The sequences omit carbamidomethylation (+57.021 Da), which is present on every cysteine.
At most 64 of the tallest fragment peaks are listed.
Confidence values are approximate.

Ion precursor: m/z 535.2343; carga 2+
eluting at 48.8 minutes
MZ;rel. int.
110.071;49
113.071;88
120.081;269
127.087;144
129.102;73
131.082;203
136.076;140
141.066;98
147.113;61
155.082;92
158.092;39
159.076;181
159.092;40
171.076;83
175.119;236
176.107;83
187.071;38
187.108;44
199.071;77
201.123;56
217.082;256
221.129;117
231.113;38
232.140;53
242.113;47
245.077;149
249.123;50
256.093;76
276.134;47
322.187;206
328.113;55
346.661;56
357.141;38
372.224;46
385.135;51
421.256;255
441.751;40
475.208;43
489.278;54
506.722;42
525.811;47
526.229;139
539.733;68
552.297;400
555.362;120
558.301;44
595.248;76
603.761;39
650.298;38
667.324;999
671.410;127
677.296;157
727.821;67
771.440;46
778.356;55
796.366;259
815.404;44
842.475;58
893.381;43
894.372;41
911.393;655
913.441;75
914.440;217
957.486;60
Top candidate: GTN(deam)EDMVFR
Confidence: firm, 99%
Other contenders: none in contention
Chemical formula: C44H68N12O17S
Mass error: -0.5 ppm
Cleavages seen: 8 of 8
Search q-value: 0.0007
From protein: EGF-like repeat and discoidin I-like domain-containing protein 3 (EDIL3, O43854)
Position in protein: 264-272
Species: Homo sapiens
Precursor neutral mass: 1068.454 Da
Order not shown by the fragments: none
Fragment annotation:
* 175.119 = y1
* 322.187 = y2
* 421.256 = y3
* 552.297 = y4
* 667.324 = y5
* 796.366 = y6
* 911.393 = y7
* 506.722 = y8++
* 159.076 = b2
* 158.092 = y1-NH3
* 650.298 = y5-NH3
* 778.356 = y6-H2O
* 893.381 = y7-H2O
* 894.372 = y7-NH3
* 141.066 = b2-H2O
* 256.093 = b3-H2O
* 385.135 = b4-H2O
* 131.082 = a2
* 526.229 = parent-H2O++
* 199.071 = TN(deam)-H2O internal
* 217.082 = TN(deam) internal
* 245.077 = N(deam)E internal
* 120.081 = F immonium

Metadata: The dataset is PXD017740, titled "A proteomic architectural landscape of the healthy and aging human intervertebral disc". organism=Homo sapiens. Experimental condition: material: intervertebral disc; extract: 4M guanidine hydrochloride extract, tryptic peptides; fraction: high pH reversed-phase fraction 2. Proteolytic enzyme: trypsin. The fragmentation method was HCD, and the measurements were made on Orbitrap Fusion Lumos.